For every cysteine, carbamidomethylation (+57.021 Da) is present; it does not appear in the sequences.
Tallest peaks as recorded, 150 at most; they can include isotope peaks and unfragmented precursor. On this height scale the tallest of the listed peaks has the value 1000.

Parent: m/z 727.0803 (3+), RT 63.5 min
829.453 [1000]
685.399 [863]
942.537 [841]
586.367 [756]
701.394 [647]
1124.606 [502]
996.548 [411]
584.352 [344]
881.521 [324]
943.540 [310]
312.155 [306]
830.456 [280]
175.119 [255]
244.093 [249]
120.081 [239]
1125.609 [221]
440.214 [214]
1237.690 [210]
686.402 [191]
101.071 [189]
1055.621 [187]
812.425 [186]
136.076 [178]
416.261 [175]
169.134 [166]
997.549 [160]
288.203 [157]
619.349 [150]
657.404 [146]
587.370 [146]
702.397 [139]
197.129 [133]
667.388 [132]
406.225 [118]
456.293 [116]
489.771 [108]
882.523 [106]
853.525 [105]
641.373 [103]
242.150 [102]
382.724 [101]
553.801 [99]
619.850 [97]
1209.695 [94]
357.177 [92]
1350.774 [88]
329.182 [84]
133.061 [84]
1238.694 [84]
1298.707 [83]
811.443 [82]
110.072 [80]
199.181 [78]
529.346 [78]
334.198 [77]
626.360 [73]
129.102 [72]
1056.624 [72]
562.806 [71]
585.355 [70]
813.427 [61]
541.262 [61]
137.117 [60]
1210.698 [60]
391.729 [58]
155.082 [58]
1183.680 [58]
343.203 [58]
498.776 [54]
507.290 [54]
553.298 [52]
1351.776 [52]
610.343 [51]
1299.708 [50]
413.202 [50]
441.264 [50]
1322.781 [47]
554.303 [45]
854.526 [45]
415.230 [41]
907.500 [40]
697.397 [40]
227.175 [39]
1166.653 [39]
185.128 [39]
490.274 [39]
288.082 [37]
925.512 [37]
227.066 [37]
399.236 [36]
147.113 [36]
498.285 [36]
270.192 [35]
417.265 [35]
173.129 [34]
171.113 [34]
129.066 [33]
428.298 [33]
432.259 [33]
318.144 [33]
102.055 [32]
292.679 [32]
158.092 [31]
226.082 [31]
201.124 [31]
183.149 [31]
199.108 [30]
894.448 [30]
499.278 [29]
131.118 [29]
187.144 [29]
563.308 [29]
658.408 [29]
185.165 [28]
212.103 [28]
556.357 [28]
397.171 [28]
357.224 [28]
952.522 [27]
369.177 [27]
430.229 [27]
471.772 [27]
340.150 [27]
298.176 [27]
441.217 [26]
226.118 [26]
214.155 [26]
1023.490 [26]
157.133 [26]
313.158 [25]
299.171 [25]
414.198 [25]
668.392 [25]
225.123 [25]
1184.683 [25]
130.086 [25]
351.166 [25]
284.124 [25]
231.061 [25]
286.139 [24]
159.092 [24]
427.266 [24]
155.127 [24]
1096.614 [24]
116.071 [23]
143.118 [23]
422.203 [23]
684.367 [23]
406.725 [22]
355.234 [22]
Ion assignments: y1 = 175.119, y2 = 288.203, y3 = 416.261, y4 = 529.346, y5 = 586.367, y6 = 701.394, y7 = 829.453, y7(2+) = 415.230, y8 = 942.537, y8(2+) = 471.772, y9 = 1055.621, y10 = 1183.680, y11 = 1298.707, b2 = 270.192, b3 = 357.224, b4 = 456.293, b5 = 584.352, b5(2+) = 292.679, b6 = 685.399, b6(2+) = 343.203, b7(2+) = 391.729, b8 = 881.521, b8(2+) = 441.264, b9 = 996.548, b9(2+) = 498.776, b10 = 1124.606, b10(2+) = 562.806, b11 = 1237.690, b11(2+) = 619.349, b12 = 1350.774, y1-17 = 158.092, y3-17 = 399.236, y6-17 = 684.367, y7-18 = 811.443, y7-17 = 812.425, y7-18(2+) = 406.225, y8-17 = 925.512, y10-17 = 1166.653, b6-18 = 667.388, b6-18(2+) = 334.198, b7-18(2+) = 382.724, b8-18(2+) = 432.259, b9-18(2+) = 489.771, b10-18(2+) = 553.801, b11-18(2+) = 610.343, a4 = 428.298, a5 = 556.357, a6 = 657.404, a8 = 853.525, a10 = 1096.614, a11 = 1209.695, a12 = 1322.781, internal GL-28 = 143.118, internal PV-28 = 169.134, internal GL = 171.113, internal IS-28 = 173.129, internal PV = 197.129, internal TP = 199.108, internal LL-28 = 199.181, internal IS = 201.124, internal QL-28 = 214.155, internal LL = 227.175, internal QL = 242.150, internal DQ = 244.093, internal DGL = 286.139, internal TPV = 298.176, internal GLQ = 299.171, internal PVD = 312.155, internal VQT = 329.182, internal QLL = 355.234, internal DQL = 357.177, internal TPVD = 413.202, internal LQDG = 414.198, internal PVDQ = 440.214, internal PVDQL = 553.298, imm. Q = 101.071, internal PVD M+1 = 313.158, y7-18(2+) M+1 = 406.725, y3 M+1 = 417.265, internal PVDQ M+1 = 441.217, b9-18(2+) M+1 = 490.274, b9(2+) M+1 = 499.278, b10-18(2+) M+1 = 554.303, b10(2+) M+1 = 563.308, b5 M+1 = 585.355, y5 M+1 = 587.370, b11(2+) M+1 = 619.850, a6 M+1 = 658.408, b6-18 M+1 = 668.392, b6 M+1 = 686.402, y6 M+1 = 702.397, y7-17 M+1 = 813.427, y7 M+1 = 830.456, a8 M+1 = 854.526, b8 M+1 = 882.523, y8 M+1 = 943.540, b9 M+1 = 997.549, y9 M+1 = 1056.624, b10 M+1 = 1125.609, y10 M+1 = 1184.683, a11 M+1 = 1210.698, b11 M+1 = 1238.694, y11 M+1 = 1299.708, b12 M+1 = 1351.776
Candidate: RISVQTPVDQLLQDGLQLR, 99%
PTMs: none
Calculated mass: 2178.2121 Da
Precursor mass error: +3.2 ppm
Matched intensity: 87%
Cleavages seen: 17 of 18
From protein: Myotubularin-related protein 5 (SBF1, O95248)
Position in protein: 967-985
Protein's organism: Homo sapiens
Neutral mass: 2178.219 Da

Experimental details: Derived from Homo sapiens. Sample details: strain: HEK293; material: cells; method: SILAC labelling; fraction: 06. The peptides come from proteins digested with trypsin. Note that fragmentation was by HCD.